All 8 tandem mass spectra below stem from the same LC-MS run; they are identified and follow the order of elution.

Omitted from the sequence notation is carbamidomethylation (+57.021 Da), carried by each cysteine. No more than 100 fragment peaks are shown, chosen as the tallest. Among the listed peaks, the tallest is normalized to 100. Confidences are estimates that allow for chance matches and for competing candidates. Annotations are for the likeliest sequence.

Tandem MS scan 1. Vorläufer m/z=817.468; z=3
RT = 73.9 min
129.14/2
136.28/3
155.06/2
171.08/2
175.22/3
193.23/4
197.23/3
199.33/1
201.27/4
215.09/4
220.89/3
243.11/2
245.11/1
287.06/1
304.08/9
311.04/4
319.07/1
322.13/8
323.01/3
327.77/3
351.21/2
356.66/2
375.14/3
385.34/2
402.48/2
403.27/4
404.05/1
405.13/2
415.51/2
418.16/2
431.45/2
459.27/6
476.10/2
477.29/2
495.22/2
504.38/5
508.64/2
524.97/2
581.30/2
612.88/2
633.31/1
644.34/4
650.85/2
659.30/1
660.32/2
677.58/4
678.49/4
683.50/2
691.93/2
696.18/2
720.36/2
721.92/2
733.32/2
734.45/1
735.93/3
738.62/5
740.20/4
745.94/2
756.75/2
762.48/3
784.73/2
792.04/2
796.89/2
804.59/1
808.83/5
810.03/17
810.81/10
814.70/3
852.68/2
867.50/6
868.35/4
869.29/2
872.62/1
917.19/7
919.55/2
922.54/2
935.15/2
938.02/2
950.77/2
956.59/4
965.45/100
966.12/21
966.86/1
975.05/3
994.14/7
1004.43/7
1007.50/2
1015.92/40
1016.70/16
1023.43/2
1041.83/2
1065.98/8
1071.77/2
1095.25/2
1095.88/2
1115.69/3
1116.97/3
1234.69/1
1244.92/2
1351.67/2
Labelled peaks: y19^2+ = 965.45 | y20^2+ = 1015.92 | y16^2+ = 810.03 | b3-H2O = 304.08 | b3 = 322.13 | a2 = 193.23 | b4-H2O = 403.27 | y22^2+ = 1115.69 | y1 = 175.22 | y13 = 1351.67
Top hit: GYTVTPVNPGLAGQTLLGRPVIAR [0.99]
Modified residues: none

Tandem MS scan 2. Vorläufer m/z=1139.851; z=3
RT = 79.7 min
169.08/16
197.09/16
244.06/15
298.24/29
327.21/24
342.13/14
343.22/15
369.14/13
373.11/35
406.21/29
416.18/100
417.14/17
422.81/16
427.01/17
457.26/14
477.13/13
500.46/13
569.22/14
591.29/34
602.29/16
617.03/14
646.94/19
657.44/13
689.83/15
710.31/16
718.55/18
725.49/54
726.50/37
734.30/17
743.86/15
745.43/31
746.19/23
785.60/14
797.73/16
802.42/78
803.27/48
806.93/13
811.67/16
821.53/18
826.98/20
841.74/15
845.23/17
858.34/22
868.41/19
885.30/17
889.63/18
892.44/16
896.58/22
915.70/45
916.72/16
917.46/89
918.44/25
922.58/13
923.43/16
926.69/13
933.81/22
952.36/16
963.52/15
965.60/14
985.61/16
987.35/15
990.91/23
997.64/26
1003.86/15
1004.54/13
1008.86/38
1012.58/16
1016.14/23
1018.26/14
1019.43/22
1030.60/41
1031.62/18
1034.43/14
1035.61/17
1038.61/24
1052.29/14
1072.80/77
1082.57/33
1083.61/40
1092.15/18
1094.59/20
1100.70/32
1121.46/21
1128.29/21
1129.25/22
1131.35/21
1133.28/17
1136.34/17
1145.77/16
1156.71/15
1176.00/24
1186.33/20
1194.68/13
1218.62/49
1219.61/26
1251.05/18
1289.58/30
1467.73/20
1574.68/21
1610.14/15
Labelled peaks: y11 = 917.46 | y10 = 802.42 | y14 = 1218.62 | y10 M+1 = 803.27 | y12 = 1030.60 | b21^2+ = 1008.86 | y7 = 591.29 | b23^2+ = 1100.70 | y9 = 745.43 | y15 = 1289.58 | y4 = 406.21 | b10 = 997.64 | y14 M+1 = 1219.61 | y11 M+1 = 918.44 | b24^2+ = 1129.25 | y18 = 1574.68 | b15 = 1467.73 | b9 = 868.41 | y12 M+1 = 1031.62 | b26^2+ = 1251.05 | y12-H2O = 1012.58 | b19^2+ = 922.58 | b25^2+ = 1194.68
Top hit: RSGPPSQASEAGNDLGGDFGDLAGMLDGPGGGASGSR [0.99]
Modified residues: none

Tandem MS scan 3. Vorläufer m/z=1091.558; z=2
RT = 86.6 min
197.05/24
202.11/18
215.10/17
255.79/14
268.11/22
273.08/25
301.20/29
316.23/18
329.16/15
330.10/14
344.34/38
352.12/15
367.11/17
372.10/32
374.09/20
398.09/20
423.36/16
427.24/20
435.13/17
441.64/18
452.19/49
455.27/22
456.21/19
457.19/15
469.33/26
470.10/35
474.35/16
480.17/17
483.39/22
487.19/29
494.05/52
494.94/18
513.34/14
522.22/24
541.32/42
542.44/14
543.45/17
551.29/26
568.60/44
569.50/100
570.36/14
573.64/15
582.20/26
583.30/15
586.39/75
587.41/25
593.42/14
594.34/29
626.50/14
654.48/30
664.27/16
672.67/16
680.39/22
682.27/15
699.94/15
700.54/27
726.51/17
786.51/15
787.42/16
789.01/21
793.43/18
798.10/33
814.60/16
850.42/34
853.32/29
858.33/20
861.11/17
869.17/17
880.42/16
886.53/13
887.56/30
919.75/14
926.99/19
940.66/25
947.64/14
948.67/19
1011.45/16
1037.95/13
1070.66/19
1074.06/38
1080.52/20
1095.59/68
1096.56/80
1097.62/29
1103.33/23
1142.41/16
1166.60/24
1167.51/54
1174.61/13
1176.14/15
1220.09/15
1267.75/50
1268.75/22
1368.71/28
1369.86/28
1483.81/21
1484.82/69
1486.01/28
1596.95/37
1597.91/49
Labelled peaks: b6 = 586.39 | y9 = 1095.59 | y4 = 494.05 | y11 = 1267.75 | y14 = 1596.95 | a9 = 887.56 | b5 = 487.19 | y12 = 1368.71 | y12 M+1 = 1369.86 | b5-H2O = 469.33 | b6 M+1 = 587.41 | y10 = 1166.60 | b2-H2O = 197.05 | y11 M+1 = 1268.75 | b3-H2O = 268.11 | y13 = 1483.81 | b11-NH3 = 1070.66 | y4 M+1 = 494.94 | b2 = 215.10 | b8 = 814.60 | a8 = 786.51 | y5 = 593.42
Top hit: LTASNVIDTTAPYELVSTMR [0.99]
Modified residues: none

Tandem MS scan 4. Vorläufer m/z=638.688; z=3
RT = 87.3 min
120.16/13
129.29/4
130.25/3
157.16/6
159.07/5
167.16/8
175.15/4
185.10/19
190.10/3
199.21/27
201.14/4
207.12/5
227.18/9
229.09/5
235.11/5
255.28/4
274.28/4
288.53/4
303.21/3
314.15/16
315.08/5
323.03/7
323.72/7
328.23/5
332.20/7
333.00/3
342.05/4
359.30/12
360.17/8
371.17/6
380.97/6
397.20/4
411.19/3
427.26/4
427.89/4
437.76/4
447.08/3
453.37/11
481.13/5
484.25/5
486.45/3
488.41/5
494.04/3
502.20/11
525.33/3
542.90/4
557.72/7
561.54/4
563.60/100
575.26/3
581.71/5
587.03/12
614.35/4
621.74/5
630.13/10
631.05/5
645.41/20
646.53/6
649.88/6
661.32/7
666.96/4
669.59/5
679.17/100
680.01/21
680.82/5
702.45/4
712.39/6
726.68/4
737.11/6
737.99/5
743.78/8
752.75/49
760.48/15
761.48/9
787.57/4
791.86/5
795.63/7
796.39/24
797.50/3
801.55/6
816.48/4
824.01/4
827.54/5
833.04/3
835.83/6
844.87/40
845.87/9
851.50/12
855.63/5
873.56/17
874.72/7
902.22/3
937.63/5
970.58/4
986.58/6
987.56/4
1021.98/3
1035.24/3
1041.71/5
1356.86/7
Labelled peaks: y12^2+ = 679.17 | y15^3+ = 563.60 | y13^2+ = 752.75 | y15^2+ = 844.87 | a2 = 199.21 | y14^2+ = 796.39 | y6 = 645.41 | y8 = 873.56 | y7 = 760.48 | immonium F = 120.16 | y3 = 359.30 | y10^2+ = 587.03 | y13^3+ = 502.20 | y12^3+ = 453.37 | b2 = 227.18 | y7 M+1 = 761.48 | y8 M+1 = 874.72 | y12 = 1356.86 | y9 = 986.58 | y6 M+1 = 646.53 | y1-H2O = 157.16 | b9 = 1041.71 | immonium W = 159.07 | y9 M+1 = 987.56 | y1 = 175.15 | y9^2+ = 494.04
Top hit: LLPSFPSWLLDGTKPSR [0.99]
Modified residues: none

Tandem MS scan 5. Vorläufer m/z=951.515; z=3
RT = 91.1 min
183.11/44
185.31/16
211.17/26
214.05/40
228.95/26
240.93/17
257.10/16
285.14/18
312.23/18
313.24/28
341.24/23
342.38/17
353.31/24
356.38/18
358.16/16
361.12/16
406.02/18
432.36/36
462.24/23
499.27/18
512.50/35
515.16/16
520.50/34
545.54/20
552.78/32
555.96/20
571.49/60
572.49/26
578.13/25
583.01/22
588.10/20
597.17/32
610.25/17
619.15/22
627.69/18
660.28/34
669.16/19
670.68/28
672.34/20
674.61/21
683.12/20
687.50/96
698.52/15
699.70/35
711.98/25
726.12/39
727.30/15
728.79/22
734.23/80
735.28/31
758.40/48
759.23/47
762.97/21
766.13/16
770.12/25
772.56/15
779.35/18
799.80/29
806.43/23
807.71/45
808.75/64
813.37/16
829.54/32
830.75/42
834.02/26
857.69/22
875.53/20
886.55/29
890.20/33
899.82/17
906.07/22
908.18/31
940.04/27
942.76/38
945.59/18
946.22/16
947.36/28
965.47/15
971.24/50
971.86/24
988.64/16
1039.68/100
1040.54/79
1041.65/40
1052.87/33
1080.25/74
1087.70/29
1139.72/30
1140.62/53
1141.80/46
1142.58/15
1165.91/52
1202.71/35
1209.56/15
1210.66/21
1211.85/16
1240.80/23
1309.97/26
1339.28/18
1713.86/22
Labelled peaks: y11 = 1039.68 | y7 = 687.50 | b14^2+ = 734.23 | y11 M+1 = 1040.54 | y12 = 1140.62 | y8 or y15^2+ = 758.40 | y12 M+1 = 1141.80 | b15^2+ = 807.71 | y10 = 942.76 | y4 = 432.36 | b5 = 512.50 | y11^2+ = 520.50 | y9 = 829.54 | y5 = 545.54 | b4 = 356.38 | y3 = 361.12 | b3 or b5^2+ = 257.10 | b12 = 1209.56
Top hit: GAQVRPLLTDSAQEFVTPLAAAALAGER [0.99]
Modified residues: none

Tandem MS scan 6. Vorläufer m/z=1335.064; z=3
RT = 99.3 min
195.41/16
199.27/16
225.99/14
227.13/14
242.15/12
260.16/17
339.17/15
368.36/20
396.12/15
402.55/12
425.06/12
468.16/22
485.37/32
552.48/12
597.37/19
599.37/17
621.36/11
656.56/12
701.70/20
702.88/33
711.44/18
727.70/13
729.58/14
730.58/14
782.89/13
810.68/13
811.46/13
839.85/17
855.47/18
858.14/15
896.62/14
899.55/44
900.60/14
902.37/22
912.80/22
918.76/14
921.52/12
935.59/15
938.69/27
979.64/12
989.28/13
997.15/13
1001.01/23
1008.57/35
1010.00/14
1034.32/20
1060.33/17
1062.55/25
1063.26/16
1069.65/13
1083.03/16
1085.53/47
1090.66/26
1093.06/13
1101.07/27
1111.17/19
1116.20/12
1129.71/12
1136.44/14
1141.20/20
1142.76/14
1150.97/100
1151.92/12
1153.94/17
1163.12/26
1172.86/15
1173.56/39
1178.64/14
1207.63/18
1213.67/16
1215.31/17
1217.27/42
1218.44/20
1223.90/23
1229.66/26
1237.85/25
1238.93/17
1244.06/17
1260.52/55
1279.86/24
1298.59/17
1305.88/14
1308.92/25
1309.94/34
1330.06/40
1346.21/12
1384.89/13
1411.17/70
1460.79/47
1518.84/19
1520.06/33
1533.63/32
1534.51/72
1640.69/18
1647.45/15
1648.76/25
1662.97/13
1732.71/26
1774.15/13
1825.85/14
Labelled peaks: y21^2+ = 1150.97 | b9 = 1085.53 | y8 = 899.55 | y32^3+ = 1217.27 | y27^2+ = 1533.63 | b8 = 938.69 | y11 = 1237.85 | y12 = 1308.92 | y23^2+ = 1279.86 | b17-H2O^2+ = 1034.32 | y14 = 1518.84 | b20^2+ = 1207.63 | b6 = 711.44 | y11 M+1 = 1238.93 | y2 = 260.16 | y22^2+ = 1215.31 | a2 = 199.27 | b2 = 227.13 | y8 M+1 = 900.60 | y22^3+ = 810.68 | b8-NH3 = 921.52
Top hit: IIQDQLQVFVNFEEPRKEEAAPLAPQLPFNPALLK [0.90]
Modified residues: none

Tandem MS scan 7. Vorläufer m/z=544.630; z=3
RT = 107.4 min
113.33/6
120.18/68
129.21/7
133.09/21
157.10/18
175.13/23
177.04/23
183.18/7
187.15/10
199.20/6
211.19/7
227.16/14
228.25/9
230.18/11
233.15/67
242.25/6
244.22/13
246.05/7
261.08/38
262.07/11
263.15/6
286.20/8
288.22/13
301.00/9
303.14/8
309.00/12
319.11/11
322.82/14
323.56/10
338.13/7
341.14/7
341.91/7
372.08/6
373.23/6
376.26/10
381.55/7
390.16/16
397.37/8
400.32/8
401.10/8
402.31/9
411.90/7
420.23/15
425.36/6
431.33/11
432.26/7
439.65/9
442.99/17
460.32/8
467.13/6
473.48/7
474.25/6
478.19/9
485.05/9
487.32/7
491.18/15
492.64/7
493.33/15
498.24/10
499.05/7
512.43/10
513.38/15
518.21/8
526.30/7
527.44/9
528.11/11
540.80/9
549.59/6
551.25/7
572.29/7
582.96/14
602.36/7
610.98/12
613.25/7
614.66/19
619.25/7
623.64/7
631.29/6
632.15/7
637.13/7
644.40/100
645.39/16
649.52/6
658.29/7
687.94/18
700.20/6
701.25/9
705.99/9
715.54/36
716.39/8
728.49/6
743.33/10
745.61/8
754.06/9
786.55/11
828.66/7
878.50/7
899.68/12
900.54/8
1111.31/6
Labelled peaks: y5 = 644.40 | immonium F = 120.18 | y6 = 715.54 | a2 = 177.04 | y1 = 175.13 | y1-H2O = 157.10 | y5 M+1 = 645.39 | y5^2+ = 322.82 | y2 = 288.22 | y8 = 899.68 | b2-H2O = 187.15 | y4-NH3 = 512.43 | y6 M+1 = 716.39 | y8 M+1 = 900.54 | y7 = 828.66
Top hit: GFLDGAATAIADQLLR [0.99]
Modified residues: none

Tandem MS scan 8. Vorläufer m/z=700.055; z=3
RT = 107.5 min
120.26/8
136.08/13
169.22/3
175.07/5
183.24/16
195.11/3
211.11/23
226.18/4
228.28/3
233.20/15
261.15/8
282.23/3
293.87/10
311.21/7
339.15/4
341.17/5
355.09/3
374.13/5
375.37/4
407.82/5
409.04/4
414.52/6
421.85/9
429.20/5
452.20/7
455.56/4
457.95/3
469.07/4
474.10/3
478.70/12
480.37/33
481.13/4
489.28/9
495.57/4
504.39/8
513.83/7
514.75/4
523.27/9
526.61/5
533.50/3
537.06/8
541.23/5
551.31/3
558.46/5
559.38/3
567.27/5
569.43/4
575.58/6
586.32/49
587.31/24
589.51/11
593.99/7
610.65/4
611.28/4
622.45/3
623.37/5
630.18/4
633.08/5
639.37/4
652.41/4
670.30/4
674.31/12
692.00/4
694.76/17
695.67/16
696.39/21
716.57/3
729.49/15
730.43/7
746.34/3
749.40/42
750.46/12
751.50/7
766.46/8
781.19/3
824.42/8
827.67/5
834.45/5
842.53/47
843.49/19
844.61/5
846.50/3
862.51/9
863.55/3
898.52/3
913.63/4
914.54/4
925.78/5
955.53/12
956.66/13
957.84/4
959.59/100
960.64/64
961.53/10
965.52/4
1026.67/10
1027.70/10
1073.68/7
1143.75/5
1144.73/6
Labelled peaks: y7 = 959.59 | y7 M+1 = 960.64 | y4 = 586.32 | b9 = 842.53 | y5 = 749.40 | y7^2+ = 480.37 | y4 M+1 = 587.31 | b9 M+1 = 843.49 | a2 = 233.20 | b8 = 729.49 | immonium Y = 136.08 | y5 M+1 = 750.46 | b10^2+ = 478.70 | b10 = 955.53 | y4^2+ = 293.87 | b11 = 1026.67 | y3 = 489.28 | y6 = 862.51 | b9^2+ = 421.85 | b2 = 261.15 | b5 = 504.39 | b11^2+ = 513.83 | b8 M+1 = 730.43 | y9 = 1143.75 | y6 M+1 = 863.55 | b17^2+ = 898.52
Top hit: LFGADPAGIIALPLYPWQR [0.99]
Modified residues: none

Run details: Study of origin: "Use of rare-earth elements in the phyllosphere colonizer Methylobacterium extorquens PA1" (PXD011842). Sample organism: Methylorubrum extorquens PA1. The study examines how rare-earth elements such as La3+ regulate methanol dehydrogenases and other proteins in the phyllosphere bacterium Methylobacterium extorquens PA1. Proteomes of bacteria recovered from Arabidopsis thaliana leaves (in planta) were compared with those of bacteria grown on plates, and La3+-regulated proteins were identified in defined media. The digesting enzyme was trypsin. MS/MS on Orbitrap Fusion, fragmentation by HCD. Fragments were measured at unit resolution, so match them within 0.5 m/z.